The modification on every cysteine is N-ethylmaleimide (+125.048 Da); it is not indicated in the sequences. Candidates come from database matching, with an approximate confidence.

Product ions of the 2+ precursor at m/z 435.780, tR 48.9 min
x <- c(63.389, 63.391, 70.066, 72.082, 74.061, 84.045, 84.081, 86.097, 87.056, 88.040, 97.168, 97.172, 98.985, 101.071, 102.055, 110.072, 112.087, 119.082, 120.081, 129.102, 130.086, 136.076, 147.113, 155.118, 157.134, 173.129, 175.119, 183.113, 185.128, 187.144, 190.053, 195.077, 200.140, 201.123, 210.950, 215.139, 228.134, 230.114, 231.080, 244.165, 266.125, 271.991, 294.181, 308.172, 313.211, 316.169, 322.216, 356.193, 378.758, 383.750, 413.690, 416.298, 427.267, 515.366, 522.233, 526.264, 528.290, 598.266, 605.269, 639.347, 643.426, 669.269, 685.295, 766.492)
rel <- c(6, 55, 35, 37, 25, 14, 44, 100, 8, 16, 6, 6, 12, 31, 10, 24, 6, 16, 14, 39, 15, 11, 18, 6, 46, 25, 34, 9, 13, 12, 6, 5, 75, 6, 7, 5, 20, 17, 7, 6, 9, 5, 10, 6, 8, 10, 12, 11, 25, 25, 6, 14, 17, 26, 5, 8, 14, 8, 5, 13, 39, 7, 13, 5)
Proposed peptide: NLQVLKR
Match probability: 90%
Close rivals: -
Cleavages seen: 5 of 6
Stretches of unproven order: L5-K6
Fragment annotation:
175.12 → y1
416.30 → y3
515.37 → y4
643.43 → y5
322.22 → y5^2+
378.76 → y6^2+
228.13 → b2
356.19 → b3
87.06 → a1
200.14 → a2
427.27 → precursor-17^2+
72.08 → imm. V
84.05 → imm. Q-17
84.08 → imm. K-17
86.10 → imm. L/I
101.07 → imm. Q
112.09 → imm. R-17

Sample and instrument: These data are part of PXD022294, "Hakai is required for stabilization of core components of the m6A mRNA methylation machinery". Sample organism: Drosophila melanogaster. Conditions of this sample: strain: S2R+; material: cells; genotype: control knockdown (lacZ dsRNA). The protease here was trypsin. Which instrument and fragmentation? Q Exactive Plus and HCD.